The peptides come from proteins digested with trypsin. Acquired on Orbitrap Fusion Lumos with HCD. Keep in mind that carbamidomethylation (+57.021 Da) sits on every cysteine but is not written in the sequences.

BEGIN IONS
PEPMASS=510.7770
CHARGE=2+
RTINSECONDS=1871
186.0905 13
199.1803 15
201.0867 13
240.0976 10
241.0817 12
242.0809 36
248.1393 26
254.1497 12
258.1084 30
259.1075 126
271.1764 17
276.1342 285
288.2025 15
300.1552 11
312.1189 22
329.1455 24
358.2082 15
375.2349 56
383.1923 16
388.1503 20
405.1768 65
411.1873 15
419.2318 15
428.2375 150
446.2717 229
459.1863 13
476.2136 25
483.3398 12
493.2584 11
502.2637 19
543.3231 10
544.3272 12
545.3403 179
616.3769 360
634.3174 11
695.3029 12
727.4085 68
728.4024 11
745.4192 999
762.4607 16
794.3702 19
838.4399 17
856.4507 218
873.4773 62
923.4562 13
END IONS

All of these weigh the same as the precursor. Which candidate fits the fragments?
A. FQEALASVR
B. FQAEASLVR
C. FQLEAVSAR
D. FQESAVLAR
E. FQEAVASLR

FQEAVASLR, option E. Matched b and y ions by option: 7 for A, 5 for B, 3 for C, 5 for D and 10 for E.

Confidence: very high
Labelled peaks: 288.2025 y(2); 375.2349 y(3); 446.2717 y(4); 545.3403 y(5); 616.3769 y(6); 745.4192 y(7); 873.4773 y(8); 276.1342 b(2); 405.1768 b(3); 476.2136 b(4); 271.1764 y(2)-17; 358.2082 y(3)-17; 727.4085 y(7)-18; 856.4507 y(8)-17; 428.2375 y(8)-18^2; 259.1075 b(2)-17; 388.1503 b(3)-17; 459.1863 b(4)-17; 248.1393 a(2); 502.2637 precursor-17^2; 201.0867 int(EA); 240.0976 int(QE-18); 258.1084 int(QE); 300.1552 int(EAV); 329.1455 int(QEA)